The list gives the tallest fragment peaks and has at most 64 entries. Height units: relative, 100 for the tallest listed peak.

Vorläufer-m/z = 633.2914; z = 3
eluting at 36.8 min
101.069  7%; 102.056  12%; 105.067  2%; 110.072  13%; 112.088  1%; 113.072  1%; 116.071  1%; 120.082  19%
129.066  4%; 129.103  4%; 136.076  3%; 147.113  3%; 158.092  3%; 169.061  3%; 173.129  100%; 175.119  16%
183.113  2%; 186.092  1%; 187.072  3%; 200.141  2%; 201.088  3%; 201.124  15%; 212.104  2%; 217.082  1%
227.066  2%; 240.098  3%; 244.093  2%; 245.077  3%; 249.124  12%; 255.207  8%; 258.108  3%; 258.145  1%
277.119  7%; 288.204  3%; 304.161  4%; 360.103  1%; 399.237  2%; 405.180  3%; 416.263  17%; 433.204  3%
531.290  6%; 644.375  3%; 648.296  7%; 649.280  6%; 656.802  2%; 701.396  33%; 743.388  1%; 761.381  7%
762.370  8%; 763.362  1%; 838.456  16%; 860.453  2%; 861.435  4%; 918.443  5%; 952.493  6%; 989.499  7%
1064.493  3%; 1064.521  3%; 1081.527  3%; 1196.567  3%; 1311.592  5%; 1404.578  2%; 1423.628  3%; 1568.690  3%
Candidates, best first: {"SIEGAEDDENHGIDQLR": "high"}
Elemental formula: C76H120N24O33 | Error: +3.9 ppm | Matched intensity: 67% | From protein: N-acetylmuramic acid 6-phosphate etherase (murQ, A0AA87TEI8) | Order not fixed by the main ion series: S1-I2, G4-E6, D8-E9
Peak labels:
101.069  7% (none); 102.056  12% (E immonium); 105.067  2% (none); 110.072  13% (H immonium); 112.088  1% (R-NH3 immonium); 113.072  1% (none); 116.071  1% (none); 120.082  19% (none)
129.066  4% (int GA); 129.103  4% (none); 136.076  3% (none); 147.113  3% (none); 158.092  3% (y1-NH3); 169.061  3% (int EG-H2O); 173.129  100% (a2); 175.119  16% (y1)
183.113  2% (b2-H2O); 186.092  1% (none); 187.072  3% (int EG); 200.141  2% (none); 201.088  3% (int AE); 201.124  15% (b2); 212.104  2% (none); 217.082  1% (int ED-CO)
227.066  2% (int ED-H2O); 240.098  3% (int EGA-H2O); 244.093  2% (int EN); 245.077  3% (int ED); 249.124  12% (none); 255.207  8% (none); 258.108  3% (int EGA); 258.145  1% (none)
277.119  7% (none); 288.204  3% (y2); 304.161  4% (none); 360.103  1% (int EDD); 399.237  2% (y3-NH3); 405.180  3% (none); 416.263  17% (y3); 433.204  3% (none)
531.290  6% (y4); 644.375  3% (y5); 648.296  7% (none); 649.280  6% (none); 656.802  2% (none); 701.396  33% (y6); 743.388  1% (none); 761.381  7% (none)
762.370  8% (none); 763.362  1% (none); 838.456  16% (y7); 860.453  2% (none); 861.435  4% (none); 918.443  5% (none); 952.493  6% (y8); 989.499  7% (none)
1064.493  3% (none); 1064.521  3% (y9-NH3); 1081.527  3% (none); 1196.567  3% (y10); 1311.592  5% (y11); 1404.578  2% (none); 1423.628  3% (none); 1568.690  3% (y14)

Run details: The proteins underwent trypsin digestion. Source instrument: Q Exactive.